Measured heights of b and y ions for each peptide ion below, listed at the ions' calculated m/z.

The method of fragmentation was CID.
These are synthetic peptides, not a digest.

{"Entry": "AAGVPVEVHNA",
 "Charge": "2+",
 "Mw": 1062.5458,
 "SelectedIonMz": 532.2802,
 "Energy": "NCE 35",
 "peaks": [[143.081, 1, "b2+"], [200.103, 6, "b3+"], [204.098, 1, "y2+"], [285.138, 1, "y5++"], [299.171, 30, "b4+"], [341.157, 1, "y3+"], [383.198, 8, "y7++"], [396.224, 1, "b5+"], [430.735, 1, "b9++"], [432.732, 1, "y8++"], [440.225, 1, "y4+"], [461.243, 2, "y9++"], [487.756, 4, "b10++"], [495.293, 1, "b6+"], [496.762, 2, "y10++"], [569.268, 1, "y5+"], [624.335, 1, "b7+"], [668.336, 1, "y6+"], [723.404, 1, "b8+"], [765.389, 100, "y7+"], [860.462, 1, "b9+"], [864.457, 1, "y8+"], [921.479, 2, "y9+"], [974.505, 1, "b10+"], [992.516, 1, "y10+"]]}

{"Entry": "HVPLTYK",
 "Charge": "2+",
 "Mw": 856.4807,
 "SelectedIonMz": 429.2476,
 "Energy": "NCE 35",
 "peaks": [[147.113, 1, "y1+"], [237.135, 48, "b2+"], [274.663, 1, "b5++"], [310.176, 2, "y2+"], [311.184, 1, "y5++"], [356.195, 1, "b6++"], [360.718, 1, "y6++"], [411.224, 2, "y3+"], [447.271, 1, "b4+"], [524.308, 1, "y4+"], [548.319, 1, "b5+"], [621.361, 100, "y5+"], [711.382, 4, "b6+"], [720.429, 8, "y6+"]]}

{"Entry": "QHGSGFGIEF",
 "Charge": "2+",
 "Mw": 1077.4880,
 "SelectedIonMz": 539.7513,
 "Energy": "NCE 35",
 "peaks": [[166.086, 18, "y1+"], [234.104, 1, "b5++"], [266.125, 1, "b2+"], [295.129, 19, "y2+"], [323.146, 1, "b3+"], [336.148, 1, "b7++"], [392.690, 13, "b8++"], [408.213, 5, "y3+"], [410.178, 5, "b4+"], [457.212, 100, "b9++"], [465.234, 6, "y4+"], [475.722, 2, "y9++"], [612.303, 2, "y5+"], [614.268, 18, "b6+"], [669.324, 2, "y6+"], [671.290, 9, "b7+"], [756.356, 4, "y7+"], [784.374, 64, "b8+"], [813.378, 1, "y8+"], [913.416, 35, "b9+"], [950.437, 82, "y9+"]]}

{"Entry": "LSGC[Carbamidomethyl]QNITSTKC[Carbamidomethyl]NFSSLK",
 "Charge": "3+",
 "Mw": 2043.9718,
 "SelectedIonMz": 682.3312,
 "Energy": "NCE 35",
 "peaks": [[201.123, 2, "b2+"], [258.145, 1, "b3+"], [260.197, 1, "y2+"], [347.229, 1, "y3+"], [348.190, 1, "y6++"], [418.175, 1, "b4+"], [428.205, 1, "y7++"], [434.261, 2, "y4+"], [492.253, 1, "y8++"], [542.776, 2, "y9++"], [546.234, 1, "b5+"], [581.329, 2, "y5+"], [586.292, 8, "y10++"], [595.795, 1, "b11++"], [636.816, 9, "y11++"], [675.811, 1, "b12++"], [693.358, 3, "y12++"], [695.372, 1, "y6+"], [750.380, 11, "y13++"], [773.361, 2, "b7+"], [806.366, 4, "b14++"], [814.409, 21, "y14++"], [849.882, 1, "b15++"], [855.403, 5, "y7+"], [874.409, 1, "b8+"], [893.398, 1, "b16++"], [894.424, 10, "y15++"], [922.935, 100, "y16++"], [949.940, 1, "b17++"], [961.441, 1, "b9+"], [966.451, 50, "y17++"], [983.498, 1, "y8+"], [1062.488, 1, "b10+"], [1084.546, 1, "y9+"], [1171.578, 1, "y10+"], [1190.583, 1, "b11+"], [1272.625, 1, "y11+"], [1499.752, 1, "y13+"]]}

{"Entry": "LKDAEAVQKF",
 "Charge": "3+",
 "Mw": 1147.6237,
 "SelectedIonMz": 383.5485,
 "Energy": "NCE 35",
 "peaks": [[166.086, 7, "y1+"], [211.624, 3, "y3++"], [214.629, 1, "b4++"], [242.186, 5, "b2+"], [261.158, 34, "y4++"], [279.150, 26, "b5++"], [294.181, 8, "y2+"], [296.676, 38, "y5++"], [314.669, 40, "b6++"], [357.213, 1, "b3+"], [361.198, 1, "y6++"], [364.203, 36, "b7++"], [396.716, 1, "y7++"], [422.240, 100, "y3+"], [428.232, 6, "b8++"], [428.250, 6, "b4+"], [454.230, 3, "y8++"], [492.280, 8, "b9++"], [518.277, 10, "y9++"], [521.308, 44, "y4+"], [557.293, 26, "b5+"], [592.345, 25, "y5+"], [628.330, 46, "b6+"], [721.388, 1, "y6+"], [727.398, 5, "b7+"], [792.425, 1, "y7+"], [855.457, 3, "b8+"], [907.452, 1, "y8+"]]}

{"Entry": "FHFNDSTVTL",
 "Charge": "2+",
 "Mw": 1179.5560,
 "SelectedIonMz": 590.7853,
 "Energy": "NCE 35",
 "peaks": [[233.150, 52, "y2+"], [285.135, 3, "b2+"], [331.140, 1, "b5++"], [332.218, 5, "y3+"], [425.180, 2, "b7++"], [432.203, 2, "b3+"], [433.266, 2, "y4+"], [474.714, 10, "b8++"], [517.251, 24, "y9++"], [520.298, 3, "y5+"], [525.238, 70, "b9++"], [546.246, 5, "b4+"], [635.325, 1, "y6+"], [661.273, 8, "b5+"], [748.305, 5, "b6+"], [749.368, 2, "y7+"], [849.353, 12, "b7+"], [896.436, 3, "y8+"], [948.421, 100, "b8+"], [1033.495, 1, "y9+"], [1049.469, 12, "b9+"]]}